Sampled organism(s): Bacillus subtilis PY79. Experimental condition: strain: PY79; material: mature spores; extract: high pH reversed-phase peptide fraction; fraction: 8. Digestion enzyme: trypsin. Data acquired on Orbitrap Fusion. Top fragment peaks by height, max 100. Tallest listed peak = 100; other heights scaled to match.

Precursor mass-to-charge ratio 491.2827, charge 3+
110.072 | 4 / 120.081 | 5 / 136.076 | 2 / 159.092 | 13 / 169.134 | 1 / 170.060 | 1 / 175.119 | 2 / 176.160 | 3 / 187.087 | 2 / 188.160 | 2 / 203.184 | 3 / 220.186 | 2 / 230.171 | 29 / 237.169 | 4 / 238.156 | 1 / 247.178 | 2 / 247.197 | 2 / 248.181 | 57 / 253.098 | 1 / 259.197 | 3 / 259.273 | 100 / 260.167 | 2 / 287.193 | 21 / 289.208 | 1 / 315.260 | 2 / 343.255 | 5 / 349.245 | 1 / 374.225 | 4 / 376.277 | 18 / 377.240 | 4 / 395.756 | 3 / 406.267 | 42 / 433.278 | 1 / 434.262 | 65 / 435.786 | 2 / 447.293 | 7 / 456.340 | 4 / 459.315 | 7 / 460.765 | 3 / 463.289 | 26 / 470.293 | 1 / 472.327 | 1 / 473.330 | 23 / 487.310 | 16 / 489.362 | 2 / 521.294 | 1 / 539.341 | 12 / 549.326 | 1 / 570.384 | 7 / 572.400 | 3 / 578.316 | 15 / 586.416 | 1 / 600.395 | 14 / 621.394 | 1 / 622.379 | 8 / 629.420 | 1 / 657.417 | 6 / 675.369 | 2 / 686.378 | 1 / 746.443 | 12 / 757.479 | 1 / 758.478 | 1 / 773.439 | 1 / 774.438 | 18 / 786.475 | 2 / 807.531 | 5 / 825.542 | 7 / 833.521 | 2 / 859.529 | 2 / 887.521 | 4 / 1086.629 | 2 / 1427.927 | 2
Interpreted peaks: 376.277 y1 | 539.341 y2 | 686.378 y3 | 374.225 b2 | 487.310 b3 | 600.395 b4 | 786.475 b5 | 622.379 y3-CH4SO | 289.208 a1 | 459.315 a3 | 572.400 a4 | 758.478 a5 | 136.076 imm Y | 159.092 imm W | 230.171 intact tag
Sequence: [+229.1629]-SGLLWM[+15.9949]YK[+229.1629] [0.98]
Modifications: a TMT 6/10/11-plex tag on the N-terminus, oxidation on M6 and a TMT 6/10/11-plex tag on K8; Molecular formula: C64[13C]8H112N12[15N]2O16S; Explained intensity: 21%; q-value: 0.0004; Source protein: NADH dehydrogenase-like protein YutJ (yutJ, O32117); Organism: Bacillus subtilis; Neutral mass: 1470.826 Da
Probably co-isolated: [+229.1629]-FSGGPVIIPK[+229.1629], charge 3, m/z 491.65; its peaks: 473.330 y2 | 521.294 b3 | 578.316 b4 | 586.416 y3 | 675.369 b5 | 774.438 b6 | 887.521 b7